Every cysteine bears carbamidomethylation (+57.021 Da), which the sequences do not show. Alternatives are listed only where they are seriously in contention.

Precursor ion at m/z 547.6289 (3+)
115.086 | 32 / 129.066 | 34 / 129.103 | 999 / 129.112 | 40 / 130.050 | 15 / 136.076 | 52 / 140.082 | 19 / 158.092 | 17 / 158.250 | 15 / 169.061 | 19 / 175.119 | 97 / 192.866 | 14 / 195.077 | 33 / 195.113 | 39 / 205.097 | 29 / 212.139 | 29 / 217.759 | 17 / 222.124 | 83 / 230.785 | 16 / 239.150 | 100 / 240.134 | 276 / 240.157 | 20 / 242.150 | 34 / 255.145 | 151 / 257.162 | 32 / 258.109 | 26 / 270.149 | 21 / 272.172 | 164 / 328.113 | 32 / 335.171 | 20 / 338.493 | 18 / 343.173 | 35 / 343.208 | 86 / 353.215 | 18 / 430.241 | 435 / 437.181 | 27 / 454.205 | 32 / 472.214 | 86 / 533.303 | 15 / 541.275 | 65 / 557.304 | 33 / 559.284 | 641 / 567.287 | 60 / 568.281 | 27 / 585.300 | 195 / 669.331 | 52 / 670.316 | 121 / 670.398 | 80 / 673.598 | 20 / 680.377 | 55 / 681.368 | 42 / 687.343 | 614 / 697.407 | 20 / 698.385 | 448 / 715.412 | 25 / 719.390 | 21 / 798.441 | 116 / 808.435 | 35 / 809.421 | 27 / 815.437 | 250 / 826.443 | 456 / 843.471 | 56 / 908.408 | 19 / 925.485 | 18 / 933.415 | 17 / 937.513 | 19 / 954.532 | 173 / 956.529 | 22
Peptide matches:
1. EGRELLQKQESAPR: 0.99
Modifications: none
Chemical formula: C68H117N23O24
Theoretical neutral mass: 1639.8642 Da
Share of listed intensity explained: 66%
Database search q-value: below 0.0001
Protein match: Trichohyalin (LtaPh_2210000, A0A640KG94)
Location: 371-384
Stretches of unproven order: E1-R3
Peak annotations:
129.11,immonium R
158.09,y1-NH3
169.06,b2-H2O
175.12,y1
242.15,int(LQ)
255.15,y2-NH3
257.16,int(QK)
258.11,int(QE)
272.17,y2
335.17,y6-H2O^2
343.17,b3
343.21,y3
430.24,y4
454.21,b4-H2O
472.21,b4
541.28,y5-H2O
557.30,a5
559.28,y5
567.29,b5-H2O
585.30,b5
669.33,y6-H2O
670.32,y6-NH3
680.38,b6-H2O
687.34,y6
698.39,b6
719.39,y12-NH3^2
808.44,b7-H2O
809.42,b7-NH3
815.44,y7
826.44,b7
925.49,y8-H2O
937.51,b8-NH3
954.53,b8

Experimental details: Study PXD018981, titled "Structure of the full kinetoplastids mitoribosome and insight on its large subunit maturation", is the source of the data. Organisms in this study: Leishmania tarentolae and Trypanosoma cruzi cruzi. Cryo-EM study of mitoribosomes purified from the kinetoplastid parasites Leishmania tarentolae and Trypanosoma cruzi. Proteomics of the purified mitoribosome samples identifies their protein composition. The two species are analysed separately, without a treatment comparison. Digestion enzyme: trypsin. For these measurements the instrument was Q Exactive and fragmentation was done by HCD.